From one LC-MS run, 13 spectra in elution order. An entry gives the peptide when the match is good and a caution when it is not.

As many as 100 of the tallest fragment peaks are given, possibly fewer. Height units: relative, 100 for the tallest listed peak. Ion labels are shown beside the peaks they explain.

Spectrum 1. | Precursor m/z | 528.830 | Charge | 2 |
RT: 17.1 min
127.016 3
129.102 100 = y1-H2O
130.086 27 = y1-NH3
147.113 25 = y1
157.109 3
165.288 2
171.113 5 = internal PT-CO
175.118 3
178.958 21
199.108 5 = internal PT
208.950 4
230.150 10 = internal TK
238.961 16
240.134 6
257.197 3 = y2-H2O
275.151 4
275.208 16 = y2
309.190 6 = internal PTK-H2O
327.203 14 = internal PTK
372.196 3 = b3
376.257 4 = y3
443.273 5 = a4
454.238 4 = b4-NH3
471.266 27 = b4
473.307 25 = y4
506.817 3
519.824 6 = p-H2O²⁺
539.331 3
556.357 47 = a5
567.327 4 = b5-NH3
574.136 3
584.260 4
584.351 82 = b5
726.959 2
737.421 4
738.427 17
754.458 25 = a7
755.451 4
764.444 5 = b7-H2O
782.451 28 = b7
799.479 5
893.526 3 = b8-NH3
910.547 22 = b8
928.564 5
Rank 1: RNTVIPTKK
Estimated confidence: 98%
PTMs: none; Share of listed intensity explained: 82%; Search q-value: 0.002

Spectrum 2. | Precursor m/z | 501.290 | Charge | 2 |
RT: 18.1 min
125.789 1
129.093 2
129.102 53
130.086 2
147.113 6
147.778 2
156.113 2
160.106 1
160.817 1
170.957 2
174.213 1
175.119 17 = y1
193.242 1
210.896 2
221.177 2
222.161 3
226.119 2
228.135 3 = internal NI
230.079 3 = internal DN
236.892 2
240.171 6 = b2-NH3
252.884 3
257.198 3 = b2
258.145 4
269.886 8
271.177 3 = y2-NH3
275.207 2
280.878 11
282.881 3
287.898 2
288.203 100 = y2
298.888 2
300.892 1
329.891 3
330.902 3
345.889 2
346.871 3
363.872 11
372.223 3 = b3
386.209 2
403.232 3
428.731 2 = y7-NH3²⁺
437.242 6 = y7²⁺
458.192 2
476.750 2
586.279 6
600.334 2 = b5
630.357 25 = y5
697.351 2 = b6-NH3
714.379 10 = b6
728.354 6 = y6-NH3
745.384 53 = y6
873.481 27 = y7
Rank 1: KKDIDNIR
Estimated confidence: 40%
Next best: KKIDDNIR (confidence 35%)

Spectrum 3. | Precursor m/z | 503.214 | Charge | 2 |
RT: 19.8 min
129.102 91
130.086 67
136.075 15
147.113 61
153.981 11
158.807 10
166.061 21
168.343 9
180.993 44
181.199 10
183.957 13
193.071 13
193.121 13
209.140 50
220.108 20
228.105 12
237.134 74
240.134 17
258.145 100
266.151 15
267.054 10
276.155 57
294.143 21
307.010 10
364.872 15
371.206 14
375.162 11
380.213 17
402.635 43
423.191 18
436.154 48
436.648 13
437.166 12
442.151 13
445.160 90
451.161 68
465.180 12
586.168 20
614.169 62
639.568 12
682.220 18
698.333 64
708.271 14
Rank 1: unidentified

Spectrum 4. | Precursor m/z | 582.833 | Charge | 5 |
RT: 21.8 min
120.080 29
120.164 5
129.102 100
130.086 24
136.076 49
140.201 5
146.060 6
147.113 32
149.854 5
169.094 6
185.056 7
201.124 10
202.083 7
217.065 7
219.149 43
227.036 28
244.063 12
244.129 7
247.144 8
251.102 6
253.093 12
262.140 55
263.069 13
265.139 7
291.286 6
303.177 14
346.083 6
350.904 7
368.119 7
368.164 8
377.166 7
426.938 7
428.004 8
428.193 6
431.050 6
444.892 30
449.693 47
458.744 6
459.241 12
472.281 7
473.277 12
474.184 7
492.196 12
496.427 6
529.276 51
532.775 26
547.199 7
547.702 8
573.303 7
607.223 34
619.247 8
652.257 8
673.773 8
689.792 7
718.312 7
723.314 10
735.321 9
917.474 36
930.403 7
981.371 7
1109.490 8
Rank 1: unidentified

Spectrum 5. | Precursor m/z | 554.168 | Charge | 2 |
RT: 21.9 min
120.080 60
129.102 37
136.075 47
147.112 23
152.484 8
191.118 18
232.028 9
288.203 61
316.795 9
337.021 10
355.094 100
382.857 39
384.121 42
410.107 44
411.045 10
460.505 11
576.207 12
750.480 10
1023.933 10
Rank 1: none found

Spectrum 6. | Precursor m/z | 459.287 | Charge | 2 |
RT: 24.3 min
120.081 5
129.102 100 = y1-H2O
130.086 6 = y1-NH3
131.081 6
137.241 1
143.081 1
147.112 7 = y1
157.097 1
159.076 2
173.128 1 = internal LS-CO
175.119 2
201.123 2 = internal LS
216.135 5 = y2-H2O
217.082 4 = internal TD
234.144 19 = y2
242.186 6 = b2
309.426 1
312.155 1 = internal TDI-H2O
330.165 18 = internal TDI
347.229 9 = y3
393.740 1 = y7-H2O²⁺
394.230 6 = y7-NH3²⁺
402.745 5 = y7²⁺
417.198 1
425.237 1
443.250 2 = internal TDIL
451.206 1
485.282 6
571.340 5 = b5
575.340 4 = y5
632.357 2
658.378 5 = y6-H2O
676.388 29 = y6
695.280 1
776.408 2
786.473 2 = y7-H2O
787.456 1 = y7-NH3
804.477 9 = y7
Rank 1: IKTDILSK
Estimated confidence: 95%
PTMs: none; Share of listed intensity explained: 88%; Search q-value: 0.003; Protein's organism: Plasmodium falciparum

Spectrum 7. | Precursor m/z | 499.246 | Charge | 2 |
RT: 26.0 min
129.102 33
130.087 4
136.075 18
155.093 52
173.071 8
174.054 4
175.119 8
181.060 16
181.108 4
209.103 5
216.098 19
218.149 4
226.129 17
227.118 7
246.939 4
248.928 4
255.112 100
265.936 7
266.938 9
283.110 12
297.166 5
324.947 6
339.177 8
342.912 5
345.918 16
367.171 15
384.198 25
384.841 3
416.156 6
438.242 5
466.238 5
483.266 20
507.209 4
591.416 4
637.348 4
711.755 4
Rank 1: not identified

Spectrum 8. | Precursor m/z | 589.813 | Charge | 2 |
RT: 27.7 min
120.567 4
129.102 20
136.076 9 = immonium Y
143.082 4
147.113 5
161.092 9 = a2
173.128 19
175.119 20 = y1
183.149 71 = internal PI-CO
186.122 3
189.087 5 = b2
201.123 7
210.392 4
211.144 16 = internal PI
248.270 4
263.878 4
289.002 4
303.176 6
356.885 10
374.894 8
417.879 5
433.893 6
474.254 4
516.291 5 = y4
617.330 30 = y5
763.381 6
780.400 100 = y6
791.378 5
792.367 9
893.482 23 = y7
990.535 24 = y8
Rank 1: STPIYTNNLR
Estimated confidence: 99%
PTMs: none; Share of listed intensity explained: 70%; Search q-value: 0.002; Protein's organism: Plasmodium falciparum

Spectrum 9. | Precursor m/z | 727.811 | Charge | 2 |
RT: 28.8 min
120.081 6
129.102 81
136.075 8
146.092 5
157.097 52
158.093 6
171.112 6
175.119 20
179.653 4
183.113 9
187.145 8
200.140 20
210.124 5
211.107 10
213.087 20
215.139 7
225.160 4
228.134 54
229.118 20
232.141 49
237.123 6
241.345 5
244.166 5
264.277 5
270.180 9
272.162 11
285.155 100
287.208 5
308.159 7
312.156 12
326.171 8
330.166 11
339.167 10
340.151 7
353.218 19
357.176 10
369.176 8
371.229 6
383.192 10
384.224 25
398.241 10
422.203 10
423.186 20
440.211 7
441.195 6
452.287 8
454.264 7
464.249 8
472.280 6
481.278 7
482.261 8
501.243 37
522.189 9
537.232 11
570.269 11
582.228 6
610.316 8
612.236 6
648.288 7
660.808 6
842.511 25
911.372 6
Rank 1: no peptide assigned

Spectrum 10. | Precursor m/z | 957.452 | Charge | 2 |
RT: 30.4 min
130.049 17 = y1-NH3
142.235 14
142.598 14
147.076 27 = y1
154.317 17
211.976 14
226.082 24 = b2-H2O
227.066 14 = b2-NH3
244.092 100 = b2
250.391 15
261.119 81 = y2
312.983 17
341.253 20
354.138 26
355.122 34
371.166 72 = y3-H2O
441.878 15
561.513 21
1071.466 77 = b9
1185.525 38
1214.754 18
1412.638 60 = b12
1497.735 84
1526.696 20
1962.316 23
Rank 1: NEALREQDDNLNIQNQ
Estimated confidence: 90%
PTMs: none; Share of listed intensity explained: 55%; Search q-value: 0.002; Protein's organism: Plasmodium falciparum

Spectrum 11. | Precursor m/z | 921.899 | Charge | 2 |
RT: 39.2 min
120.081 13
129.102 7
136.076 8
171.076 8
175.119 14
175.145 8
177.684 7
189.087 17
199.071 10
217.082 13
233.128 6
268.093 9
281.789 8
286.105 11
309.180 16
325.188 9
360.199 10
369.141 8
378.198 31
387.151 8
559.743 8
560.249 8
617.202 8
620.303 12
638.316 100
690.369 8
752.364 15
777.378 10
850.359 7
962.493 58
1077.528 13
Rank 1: not identified

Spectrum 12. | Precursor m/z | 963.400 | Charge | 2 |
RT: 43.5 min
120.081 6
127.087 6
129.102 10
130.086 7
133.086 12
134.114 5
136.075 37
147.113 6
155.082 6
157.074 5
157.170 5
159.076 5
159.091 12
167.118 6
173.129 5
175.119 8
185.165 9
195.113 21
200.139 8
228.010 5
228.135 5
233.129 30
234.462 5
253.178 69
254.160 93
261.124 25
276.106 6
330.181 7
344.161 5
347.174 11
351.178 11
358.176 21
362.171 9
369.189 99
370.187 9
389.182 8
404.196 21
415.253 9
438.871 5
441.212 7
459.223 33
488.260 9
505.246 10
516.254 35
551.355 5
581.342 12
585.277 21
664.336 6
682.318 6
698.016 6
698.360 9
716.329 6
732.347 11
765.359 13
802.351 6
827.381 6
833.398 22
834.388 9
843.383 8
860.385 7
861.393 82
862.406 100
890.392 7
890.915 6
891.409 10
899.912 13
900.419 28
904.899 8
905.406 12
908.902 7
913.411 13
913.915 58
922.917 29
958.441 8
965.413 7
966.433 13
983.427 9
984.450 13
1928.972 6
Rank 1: unknown

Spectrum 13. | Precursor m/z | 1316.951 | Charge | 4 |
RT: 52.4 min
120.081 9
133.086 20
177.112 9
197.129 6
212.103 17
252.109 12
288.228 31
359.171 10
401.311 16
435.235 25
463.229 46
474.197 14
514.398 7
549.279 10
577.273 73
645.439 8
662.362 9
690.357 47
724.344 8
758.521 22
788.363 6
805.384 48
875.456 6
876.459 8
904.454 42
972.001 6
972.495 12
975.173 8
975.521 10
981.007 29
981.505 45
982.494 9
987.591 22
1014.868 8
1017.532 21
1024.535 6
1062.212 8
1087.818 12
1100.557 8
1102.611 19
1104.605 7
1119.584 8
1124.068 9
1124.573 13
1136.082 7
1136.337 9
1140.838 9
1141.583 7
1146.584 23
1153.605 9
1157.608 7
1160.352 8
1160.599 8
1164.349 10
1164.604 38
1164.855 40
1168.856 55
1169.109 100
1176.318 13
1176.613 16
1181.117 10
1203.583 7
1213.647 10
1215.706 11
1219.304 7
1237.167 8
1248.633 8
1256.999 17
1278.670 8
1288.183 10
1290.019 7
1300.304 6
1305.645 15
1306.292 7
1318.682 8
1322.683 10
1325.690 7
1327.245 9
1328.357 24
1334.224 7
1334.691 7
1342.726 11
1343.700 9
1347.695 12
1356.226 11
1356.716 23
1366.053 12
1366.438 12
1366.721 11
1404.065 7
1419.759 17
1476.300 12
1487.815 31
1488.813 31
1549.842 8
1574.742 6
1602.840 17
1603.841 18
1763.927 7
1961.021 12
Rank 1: not identified

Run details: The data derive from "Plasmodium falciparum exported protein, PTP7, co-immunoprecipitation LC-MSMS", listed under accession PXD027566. The biological source of the sample is Plasmodium falciparum 3D7. Enzymatic digestion was performed using trypsin. Data acquired on Q Exactive HF.